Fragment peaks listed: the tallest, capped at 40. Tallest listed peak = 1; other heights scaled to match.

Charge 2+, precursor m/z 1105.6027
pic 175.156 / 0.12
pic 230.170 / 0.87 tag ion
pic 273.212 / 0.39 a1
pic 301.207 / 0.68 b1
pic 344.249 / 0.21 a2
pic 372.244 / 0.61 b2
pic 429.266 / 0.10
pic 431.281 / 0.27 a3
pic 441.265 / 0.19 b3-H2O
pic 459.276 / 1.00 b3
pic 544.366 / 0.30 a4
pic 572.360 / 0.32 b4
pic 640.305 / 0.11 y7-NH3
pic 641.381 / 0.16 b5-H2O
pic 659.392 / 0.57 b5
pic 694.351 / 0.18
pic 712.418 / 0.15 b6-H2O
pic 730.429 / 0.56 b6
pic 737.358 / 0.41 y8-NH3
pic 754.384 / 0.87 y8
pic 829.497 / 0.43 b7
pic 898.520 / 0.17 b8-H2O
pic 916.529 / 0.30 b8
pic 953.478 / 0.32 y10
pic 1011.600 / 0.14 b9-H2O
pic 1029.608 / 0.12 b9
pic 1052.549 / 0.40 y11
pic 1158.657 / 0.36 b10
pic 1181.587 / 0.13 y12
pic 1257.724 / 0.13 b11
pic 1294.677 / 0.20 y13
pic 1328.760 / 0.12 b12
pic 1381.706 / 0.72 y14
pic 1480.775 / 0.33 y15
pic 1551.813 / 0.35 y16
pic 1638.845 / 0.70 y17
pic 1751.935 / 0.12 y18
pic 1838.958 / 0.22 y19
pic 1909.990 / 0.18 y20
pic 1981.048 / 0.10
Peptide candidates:
* [TMT6plex]-AASISAVSLEVAQPGPSSGPR 99%
Modifications: a TMT 6/10/11-plex tag on the N-terminus
Monoisotopic mass: 2209.1906 Da
Mass error: +0.1 ppm
Share of listed intensity explained: 96%
Measured neutral mass: 2209.191 Da

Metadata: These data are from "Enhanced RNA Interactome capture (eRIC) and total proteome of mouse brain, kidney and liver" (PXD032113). The sample was sourced from Mus musculus. Digested with trypsin. Analysis was carried out on Orbitrap Fusion Lumos.